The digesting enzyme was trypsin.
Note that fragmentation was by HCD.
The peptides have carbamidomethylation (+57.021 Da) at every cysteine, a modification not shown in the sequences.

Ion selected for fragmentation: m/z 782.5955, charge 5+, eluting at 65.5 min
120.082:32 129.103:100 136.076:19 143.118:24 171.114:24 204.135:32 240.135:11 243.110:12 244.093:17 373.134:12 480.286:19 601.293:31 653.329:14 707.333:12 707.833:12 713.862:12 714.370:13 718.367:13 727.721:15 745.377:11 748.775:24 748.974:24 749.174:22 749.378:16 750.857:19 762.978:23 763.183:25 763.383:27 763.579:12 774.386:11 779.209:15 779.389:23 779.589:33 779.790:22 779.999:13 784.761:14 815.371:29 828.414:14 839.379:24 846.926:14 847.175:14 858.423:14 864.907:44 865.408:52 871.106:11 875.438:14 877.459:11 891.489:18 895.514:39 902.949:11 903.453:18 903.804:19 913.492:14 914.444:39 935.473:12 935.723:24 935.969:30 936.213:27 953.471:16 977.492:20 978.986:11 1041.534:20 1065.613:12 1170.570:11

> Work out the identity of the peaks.
120.082,imm(F)
129.103,y1-H2O
136.076,imm(Y)
143.118,a2
171.114,b2
204.135,y2
480.286,y4
601.293,y10^2
707.333,y12^2
707.833,y12^2 isotope
713.862,b12^2
714.370,b12^2 isotope
727.721,b19^3
750.857,y13^2
763.383,b13^2
815.371,y14^2
828.414,y22^3
839.379,y7
864.907,y15^2
865.408,y15^2 isotope
871.106,y23^3
877.459,b15^2
903.453,b24^3
914.444,y16^2
977.492,b17^2
1041.534,b9
1170.570,b10

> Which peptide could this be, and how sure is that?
{"VANQIKEEEEKQVVEAEKVVESPDFSKDEDYLGK": 0.99}